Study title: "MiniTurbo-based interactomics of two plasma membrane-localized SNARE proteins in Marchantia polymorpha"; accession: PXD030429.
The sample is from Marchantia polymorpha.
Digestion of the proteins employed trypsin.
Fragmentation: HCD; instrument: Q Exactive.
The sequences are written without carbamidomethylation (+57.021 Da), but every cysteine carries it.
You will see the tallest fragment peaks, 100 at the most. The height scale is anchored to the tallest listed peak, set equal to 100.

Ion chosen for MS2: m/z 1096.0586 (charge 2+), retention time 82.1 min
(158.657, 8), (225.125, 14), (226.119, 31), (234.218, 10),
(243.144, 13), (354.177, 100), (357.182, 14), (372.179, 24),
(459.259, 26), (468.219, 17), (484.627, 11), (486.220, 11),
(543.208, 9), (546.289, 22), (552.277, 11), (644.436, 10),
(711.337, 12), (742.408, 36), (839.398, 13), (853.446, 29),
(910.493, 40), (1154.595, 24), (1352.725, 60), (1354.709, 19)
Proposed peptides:
  [Acetyl]-SLENPQQPTPFPAPVSPQSK, 90%
PTMs: acetylation on the N-terminus | Molecular formula: C98H151N25O32 | Calculated mass: 2190.0957 Da | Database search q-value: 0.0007 | Source protein: PCI domain-containing protein (Mp_1g05550, A0AAF6ALV2) | Organism: Marchantia polymorpha | Neutral mass: 2190.103 Da
Peaks accounted for:
225.125 → b2-H2O
226.119 → int. PQ
354.177 → int. PQQ
372.179 → b3
459.259 → y4
468.219 → int. NPQQ
486.220 → b4
546.289 → y5
552.277 → int. PQQPT
711.337 → b6
742.408 → y7
839.398 → b7
853.446 → y16^2
910.493 → y9
1352.725 → y13